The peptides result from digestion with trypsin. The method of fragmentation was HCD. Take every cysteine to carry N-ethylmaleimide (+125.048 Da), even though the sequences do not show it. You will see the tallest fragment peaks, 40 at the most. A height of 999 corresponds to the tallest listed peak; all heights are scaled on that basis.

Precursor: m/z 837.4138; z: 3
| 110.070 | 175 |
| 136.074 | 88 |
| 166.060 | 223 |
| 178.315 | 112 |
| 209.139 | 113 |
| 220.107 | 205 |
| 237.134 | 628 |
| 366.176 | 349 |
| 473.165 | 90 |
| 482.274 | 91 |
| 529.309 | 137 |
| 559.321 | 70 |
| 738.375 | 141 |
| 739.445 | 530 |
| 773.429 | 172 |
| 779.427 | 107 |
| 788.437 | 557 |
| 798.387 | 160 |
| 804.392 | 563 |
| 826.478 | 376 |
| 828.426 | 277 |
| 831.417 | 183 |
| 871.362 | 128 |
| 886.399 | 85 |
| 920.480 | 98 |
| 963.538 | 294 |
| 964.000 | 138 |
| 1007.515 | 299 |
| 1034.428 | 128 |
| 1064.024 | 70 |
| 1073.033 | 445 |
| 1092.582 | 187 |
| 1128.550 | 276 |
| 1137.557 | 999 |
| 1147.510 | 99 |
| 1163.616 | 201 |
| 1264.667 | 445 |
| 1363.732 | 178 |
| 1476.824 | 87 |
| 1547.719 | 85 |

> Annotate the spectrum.
529.31 y5 | 739.45 y7 | 826.48 y8 | 963.54 y9 | 482.27 y9^2+ | 1092.58 y10 | 1163.62 y11 | 1264.67 y12 | 1363.73 y13 | 1476.82 y14 | 920.48 y17^2+ | 964.00 y18^2+ | 1007.52 y19^2+ | 1073.03 y20^2+ | 1137.56 y21^2+ | 804.39 y22^3+ | 237.13 b2 | 366.18 b3 | 871.36 b8 | 1034.43 b9 | 1147.51 b10 | 1547.72 b14 | 886.40 b16^2+ | 1064.02 y20-H2O^2+ | 1128.55 y21-H2O^2+ | 209.14 a2 | 831.42 p-H2O^3+ | 110.07 immonium H | 136.07 immonium Y

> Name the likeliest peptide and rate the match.
VHEMSSAEYLVTAEHSPLPSAVR
Estimated confidence: very high, 99%
Competing matches: -